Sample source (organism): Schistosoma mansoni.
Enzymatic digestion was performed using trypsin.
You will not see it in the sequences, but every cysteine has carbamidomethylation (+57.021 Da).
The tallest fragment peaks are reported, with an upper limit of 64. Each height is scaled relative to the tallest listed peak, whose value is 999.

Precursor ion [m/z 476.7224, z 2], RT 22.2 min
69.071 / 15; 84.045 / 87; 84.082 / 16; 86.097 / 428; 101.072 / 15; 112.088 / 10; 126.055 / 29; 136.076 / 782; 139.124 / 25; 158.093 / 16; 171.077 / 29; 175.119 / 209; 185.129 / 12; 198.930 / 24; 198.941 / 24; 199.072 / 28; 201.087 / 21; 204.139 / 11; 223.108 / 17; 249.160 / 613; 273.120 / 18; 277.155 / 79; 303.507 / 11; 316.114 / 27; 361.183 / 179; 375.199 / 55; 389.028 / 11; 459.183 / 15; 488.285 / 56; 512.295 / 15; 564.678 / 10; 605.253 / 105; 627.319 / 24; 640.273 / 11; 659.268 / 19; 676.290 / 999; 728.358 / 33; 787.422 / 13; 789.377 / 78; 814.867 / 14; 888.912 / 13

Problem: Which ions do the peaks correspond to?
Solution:
* 175.119 = y1 +R
* 361.183 = y3 +AD
* 605.253 = y5 +ED
* 676.290 = y6 +A
* 789.377 = y7 +I
* 277.155 = b2 +YI
* 158.093 = y1-NH3
* 273.120 = y2-NH3
* 459.183 = y4-NH3
* 659.268 = y6-NH3
* 249.160 = a2
* 185.129 = internal IA
* 201.087 = internal AE
* 316.114 = internal AED
* 84.045 = imm. E-H2O
* 86.097 = imm. L/I
* 112.088 = imm. R-NH3
* 136.076 = imm. Y

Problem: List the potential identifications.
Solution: YIAEDADR
Conf.: 99%